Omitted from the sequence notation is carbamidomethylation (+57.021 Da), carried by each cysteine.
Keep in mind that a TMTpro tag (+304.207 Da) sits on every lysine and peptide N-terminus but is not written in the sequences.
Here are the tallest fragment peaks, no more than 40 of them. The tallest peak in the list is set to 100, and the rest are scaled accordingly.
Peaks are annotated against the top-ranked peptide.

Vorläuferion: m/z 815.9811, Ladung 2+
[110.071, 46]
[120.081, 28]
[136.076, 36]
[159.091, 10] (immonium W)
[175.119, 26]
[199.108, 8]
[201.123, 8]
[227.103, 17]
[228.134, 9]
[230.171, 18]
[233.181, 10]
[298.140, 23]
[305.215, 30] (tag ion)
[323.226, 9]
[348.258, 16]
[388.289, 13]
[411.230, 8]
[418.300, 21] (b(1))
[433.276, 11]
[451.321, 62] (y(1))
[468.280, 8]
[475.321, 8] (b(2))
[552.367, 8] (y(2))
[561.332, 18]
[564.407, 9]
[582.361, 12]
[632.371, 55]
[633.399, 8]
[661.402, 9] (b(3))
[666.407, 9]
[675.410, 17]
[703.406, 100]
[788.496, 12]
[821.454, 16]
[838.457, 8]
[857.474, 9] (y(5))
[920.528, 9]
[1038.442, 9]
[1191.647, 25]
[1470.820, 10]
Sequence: LGWLSSMTK
Match probability: 99%
Alternative assignments: none found
Molecular formula: C62[13C]14H125N13[15N]4O19S
Theoretical neutral mass: 1629.9409 Da
Bonds covered: 6 of 8
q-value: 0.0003
Neutral mass: 1629.948 Da
Stretches of unproven order: S5-M7

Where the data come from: The material is from Homo sapiens. The protein sample was treated with trypsin for digestion. For these spectra the fragmentation method was HCD.